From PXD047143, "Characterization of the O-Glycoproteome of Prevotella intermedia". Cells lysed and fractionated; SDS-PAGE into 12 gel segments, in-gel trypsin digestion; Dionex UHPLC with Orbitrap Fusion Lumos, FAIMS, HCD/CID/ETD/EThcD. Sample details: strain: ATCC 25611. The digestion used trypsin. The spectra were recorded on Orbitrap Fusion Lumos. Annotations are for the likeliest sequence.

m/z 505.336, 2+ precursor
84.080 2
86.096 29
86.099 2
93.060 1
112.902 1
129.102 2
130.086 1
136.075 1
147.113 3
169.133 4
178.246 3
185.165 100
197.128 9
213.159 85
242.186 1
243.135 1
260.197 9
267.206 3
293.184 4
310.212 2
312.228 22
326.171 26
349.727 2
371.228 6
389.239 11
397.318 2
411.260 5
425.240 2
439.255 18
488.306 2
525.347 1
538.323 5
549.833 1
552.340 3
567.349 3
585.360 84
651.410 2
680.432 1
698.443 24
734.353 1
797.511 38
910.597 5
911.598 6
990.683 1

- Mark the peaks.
  147.113: y1 +K | 260.197: y2 +L | 389.239: y3 +E | 488.306: y4 +V | 585.360: y5 +P | 293.184: y5(2+) | 698.443: y6 +I | 349.727: y6(2+) | 797.511: y7 +V | 910.597: y8 +L | 213.159: b2 +VL | 312.228: b3 +V | 129.102: y1-H2O | 130.086: y1-NH3 | 242.186: y2-H2O | 371.228: y3-H2O | 567.349: y5-H2O | 680.432: y6-H2O | 185.165: a2 | 169.133: int PV-CO | 197.128: int PV | 243.135: int EL | 310.212: int VIP | 326.171: int PVE | 439.255: int IPVE | 84.080: immonium K-NH3 | 86.096: immonium L/I

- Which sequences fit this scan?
  VLVIPVELK
Confidence: 0.99

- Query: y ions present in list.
  y1, y2, y3, y4, y5, y6, y7 and y8.

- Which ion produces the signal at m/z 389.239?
  Peak m/z 389.239 -> y3: the last 3 residues (ELK), charge 1+.

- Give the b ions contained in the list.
  b2 and b3.

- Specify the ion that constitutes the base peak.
  The ion observed at m/z 185.165 is a2. It represents the first 2 residues (VL), charge 1+, minus CO.